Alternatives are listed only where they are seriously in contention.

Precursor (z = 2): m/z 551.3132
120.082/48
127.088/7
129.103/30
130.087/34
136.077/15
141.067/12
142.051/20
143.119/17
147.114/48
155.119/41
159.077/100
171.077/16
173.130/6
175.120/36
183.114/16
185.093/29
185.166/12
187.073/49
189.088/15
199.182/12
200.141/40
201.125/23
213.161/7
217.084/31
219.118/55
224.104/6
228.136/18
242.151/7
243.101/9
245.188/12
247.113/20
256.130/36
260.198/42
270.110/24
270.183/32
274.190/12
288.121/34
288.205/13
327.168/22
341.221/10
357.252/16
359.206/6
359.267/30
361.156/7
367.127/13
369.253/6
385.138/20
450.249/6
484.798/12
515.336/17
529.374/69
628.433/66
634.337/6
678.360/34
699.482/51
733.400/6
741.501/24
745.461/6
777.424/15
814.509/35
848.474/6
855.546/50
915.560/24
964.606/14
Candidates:
- N(+0.98)ATDAVGIVLK, 99%
Modifications: deamidation on N1
Elemental formula: C48H84N12O17
Theoretical neutral mass: 1100.6077 Da
Bonds covered: 7 of 10
Protein: Small ribosomal subunit protein mS29 (DAP3, P51398)
Neutral mass: 1100.612 Da
Order not shown by the fragments: N1-A2, A5-V6, G7-I8
Explained peaks: {"y(1)": 147.11, "y(2)": 260.20, "y(3)": 359.27, "y(5)": 529.37, "y(7)": 699.48, "y(8)": 814.51, "y(9)": 915.56, "b(2)": 187.07, "b(3)": 288.12, "y(1)-18": 129.10, "y(1)-17": 130.09, "y(10)-18^2+": 484.80, "b(3)-18": 270.11, "b(4)-18": 385.14, "a(2)": 159.08, "internal IV-28": 185.17, "internal TD-28": 189.09, "internal IV": 213.16, "internal TD": 217.08, "internal AVG": 228.14, "internal VGI": 270.18, "internal AVGI": 341.22, "internal VGIV": 369.25}

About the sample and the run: This one is from Homo sapiens. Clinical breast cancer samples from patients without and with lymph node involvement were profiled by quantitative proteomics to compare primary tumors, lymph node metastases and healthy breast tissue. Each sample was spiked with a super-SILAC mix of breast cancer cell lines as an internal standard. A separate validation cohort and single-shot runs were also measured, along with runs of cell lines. The digesting enzyme was trypsin. Fragmentation method: HCD.